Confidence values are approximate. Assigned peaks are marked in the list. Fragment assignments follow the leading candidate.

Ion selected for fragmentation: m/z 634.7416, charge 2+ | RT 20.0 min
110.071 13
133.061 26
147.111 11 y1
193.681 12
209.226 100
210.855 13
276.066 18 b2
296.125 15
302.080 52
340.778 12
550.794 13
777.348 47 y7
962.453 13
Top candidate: DC(cam)SEPM(ox)EEAGK
ID confidence: 0.90
Runners-up: none found
PTMs: carbamidomethylation on C2 and oxidation on M6
Chemical formula: C48H77N13O23S2
Calculated mass: 1267.4697 Da
Share of listed intensity explained: 22%
Order not fixed by the main ion series: D1-C2, S3-E4, P5-G10

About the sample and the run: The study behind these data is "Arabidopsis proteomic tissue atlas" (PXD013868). The sample derives from Arabidopsis thaliana. Recorded for this sample: strain: Columbia-0; genotype: wild type. Proteolytic enzyme: trypsin. Fragment spectra were generated by HCD and measured on Q Exactive HF.